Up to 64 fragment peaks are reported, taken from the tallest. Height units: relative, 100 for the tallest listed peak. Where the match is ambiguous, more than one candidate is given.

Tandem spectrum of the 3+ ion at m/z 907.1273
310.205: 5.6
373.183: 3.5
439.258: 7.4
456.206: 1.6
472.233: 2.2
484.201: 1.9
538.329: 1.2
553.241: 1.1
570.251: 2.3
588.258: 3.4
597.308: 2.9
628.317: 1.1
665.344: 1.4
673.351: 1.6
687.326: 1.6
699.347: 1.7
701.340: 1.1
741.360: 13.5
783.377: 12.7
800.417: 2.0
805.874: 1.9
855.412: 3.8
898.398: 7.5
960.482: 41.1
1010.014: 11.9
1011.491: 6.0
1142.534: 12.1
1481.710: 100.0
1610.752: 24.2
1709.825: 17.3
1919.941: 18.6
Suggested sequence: ISQDSGLVPIVEPEIMLDGEHGIDR - 99%
Modifications: none; Elemental formula: C117H191N31O41S; Calculated mass: 2718.3534 Da; Error: +2.4 ppm; Backbone bonds with an ion: 12 of 24; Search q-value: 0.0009; Measured neutral mass: 2718.360 Da; Peptide ends: one end was not made by the enzyme
Peak annotations: int(PIVE) = 439.26 | b6-H2O = 570.25 | b6 = 588.26 | y5 = 597.31 | y11++ = 628.32 | a7 = 673.35 | b7 = 701.34 | y13++ = 741.36 | y7 = 783.38 | b8 = 800.42 | y14++ = 805.87 | y15++ = 855.41 | y8 = 898.40 | y17++ = 960.48 | y18++ = 1010.01 | y9 = 1011.49 | y10 = 1142.53 | y13 = 1481.71 | y14 = 1610.75 | y15 = 1709.83 | y17 = 1919.94

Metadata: The sample material stems from Arabidopsis thaliana. Recorded for this sample: strain: Col-0; time: 2.5 weeks growth; medium: soil, 16 hour photoperiod. The enzyme used for digestion was trypsin. The spectra were recorded on Q Exactive.